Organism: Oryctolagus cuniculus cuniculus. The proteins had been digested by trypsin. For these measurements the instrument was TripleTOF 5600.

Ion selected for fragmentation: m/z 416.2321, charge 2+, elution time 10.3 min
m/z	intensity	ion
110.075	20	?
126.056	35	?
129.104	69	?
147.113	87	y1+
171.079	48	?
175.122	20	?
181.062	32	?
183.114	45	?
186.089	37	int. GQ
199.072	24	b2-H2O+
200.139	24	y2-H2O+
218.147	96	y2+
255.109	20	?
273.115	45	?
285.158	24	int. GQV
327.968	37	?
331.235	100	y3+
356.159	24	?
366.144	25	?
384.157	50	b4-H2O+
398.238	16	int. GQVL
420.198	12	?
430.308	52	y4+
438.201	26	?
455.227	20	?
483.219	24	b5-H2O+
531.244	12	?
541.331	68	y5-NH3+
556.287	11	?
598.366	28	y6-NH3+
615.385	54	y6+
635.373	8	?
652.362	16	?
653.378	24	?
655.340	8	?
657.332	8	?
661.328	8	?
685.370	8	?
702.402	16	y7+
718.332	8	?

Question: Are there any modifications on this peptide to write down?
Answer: No, there is none to report.

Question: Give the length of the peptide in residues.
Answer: Peptide length = 8 residues.

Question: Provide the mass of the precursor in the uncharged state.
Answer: 830.450 Da = 2 × (m/z − 1.00728).

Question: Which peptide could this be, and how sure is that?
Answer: ESGQVLAK
ID confidence: 99%

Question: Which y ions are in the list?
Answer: y1, y2, y3, y4, y6 and y7.